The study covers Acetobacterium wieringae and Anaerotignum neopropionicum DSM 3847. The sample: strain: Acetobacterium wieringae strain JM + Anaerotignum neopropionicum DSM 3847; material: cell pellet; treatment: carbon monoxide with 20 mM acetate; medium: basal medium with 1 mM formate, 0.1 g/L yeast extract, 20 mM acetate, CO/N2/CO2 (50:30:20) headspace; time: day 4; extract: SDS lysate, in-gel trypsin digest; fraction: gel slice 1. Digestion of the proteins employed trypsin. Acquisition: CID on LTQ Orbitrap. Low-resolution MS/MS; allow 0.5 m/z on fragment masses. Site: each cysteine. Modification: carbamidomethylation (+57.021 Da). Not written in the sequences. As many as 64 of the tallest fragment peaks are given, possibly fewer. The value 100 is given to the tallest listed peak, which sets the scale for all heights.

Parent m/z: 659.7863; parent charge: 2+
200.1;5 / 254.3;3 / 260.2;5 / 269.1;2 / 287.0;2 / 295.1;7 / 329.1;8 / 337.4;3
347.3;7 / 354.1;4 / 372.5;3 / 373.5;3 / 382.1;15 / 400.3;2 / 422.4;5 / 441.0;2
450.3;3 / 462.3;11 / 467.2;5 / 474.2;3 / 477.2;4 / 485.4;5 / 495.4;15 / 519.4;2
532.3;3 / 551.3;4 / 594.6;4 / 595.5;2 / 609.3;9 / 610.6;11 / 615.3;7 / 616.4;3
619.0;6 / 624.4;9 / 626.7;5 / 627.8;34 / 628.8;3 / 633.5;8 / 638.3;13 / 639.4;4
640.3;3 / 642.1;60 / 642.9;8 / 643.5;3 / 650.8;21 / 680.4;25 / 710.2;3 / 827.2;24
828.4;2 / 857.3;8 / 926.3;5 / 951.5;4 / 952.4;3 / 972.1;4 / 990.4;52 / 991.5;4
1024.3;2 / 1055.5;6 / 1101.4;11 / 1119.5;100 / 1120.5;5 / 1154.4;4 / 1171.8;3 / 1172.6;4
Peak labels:
260.2  y2+
347.3  y3+
462.3  y4+
609.3  y5+
680.4  y6+
827.2  y7+
990.4  y8+
1119.5  y9+
624.4  y10++
200.1  b2+
329.1  b3+
710.2  b6+
857.3  b7+
1172.6  b10+
1101.4  y9-H2O+
474.2  b4-H2O+
1154.4  b10-H2O+
650.8  parent-H2O++
991.5  y8+ isotope
1120.5  y9+ isotope
Sequences that fit:
1) AQEYM(+15.99)AM(+15.99)DSLK | 99%
Modified residues: oxidation on M5 and oxidation on M7
Calculated mass: 1317.5581 Da
Backbone bonds with an ion: 10 of 10
Protein match: Propanediol dehydratase large subunit (pduC, A0A1F2PG46)
Position in protein: 76-86
Species: Acetobacterium wieringae
Neutral mass: 1317.558 Da
Residues whose order the peaks leave open: none